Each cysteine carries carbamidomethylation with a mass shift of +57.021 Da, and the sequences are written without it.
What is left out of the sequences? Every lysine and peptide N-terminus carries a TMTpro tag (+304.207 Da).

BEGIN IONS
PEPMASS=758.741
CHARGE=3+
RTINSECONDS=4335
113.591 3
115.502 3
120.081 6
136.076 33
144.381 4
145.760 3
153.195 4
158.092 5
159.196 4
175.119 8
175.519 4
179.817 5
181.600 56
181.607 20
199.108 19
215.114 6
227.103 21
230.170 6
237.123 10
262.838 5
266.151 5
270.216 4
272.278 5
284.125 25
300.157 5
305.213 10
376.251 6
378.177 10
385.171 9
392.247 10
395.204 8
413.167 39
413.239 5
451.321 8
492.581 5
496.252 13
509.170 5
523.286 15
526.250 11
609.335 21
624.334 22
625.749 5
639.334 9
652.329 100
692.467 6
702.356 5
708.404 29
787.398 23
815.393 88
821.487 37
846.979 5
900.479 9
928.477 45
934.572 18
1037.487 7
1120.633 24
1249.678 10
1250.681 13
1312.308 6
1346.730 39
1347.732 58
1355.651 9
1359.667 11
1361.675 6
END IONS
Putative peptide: SMEYIPEGEILVITYGR (0.99)
Mods: only the fixed ones; Elemental formula: C97[13C]7H165N21[15N]2O31S; From protein: Serine-threonine kinase receptor-associated protein (Strap, Q9Z1Z2); Protein positions: 188-204; Organism: Mus musculus; Termini: one end was not made by the enzyme; Residues whose order the peaks leave open: G8-E9, Y15-G16
Annotation:
b3	652.329
b4	815.393
y12 iso1	1347.732
b5	928.477
y12	1346.730
int. PEGE	413.167
y7	821.487
immonium Y	136.076
y6	708.404
int. PEG	284.125
y10	1120.633
a4	787.398
a3	624.334
y5	609.335
int. PE	227.103
int. PE-CO	199.108
y8	934.572
b2	523.286
y11 iso1	1250.681
y4	496.252
int. PEGEI	526.250
y11	1249.678
b1	392.247
y3-NH3	378.177
intact tag	305.213
a5	900.479
int. PEGEIL	639.334
y1	175.119
y3	395.204
y2-NH3	215.114
int. GEI	300.157
int. GEIL	413.239
y1-NH3	158.092

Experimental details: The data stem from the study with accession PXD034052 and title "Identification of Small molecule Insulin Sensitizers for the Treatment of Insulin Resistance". The sample under study is from Mus musculus. Conditions of this sample: multiplex: pooled TMTpro-16plex channels of mixed experimental conditions. The proteins had been digested by trypsin. Note that the data were acquired on Orbitrap Eclipse with HCD fragmentation.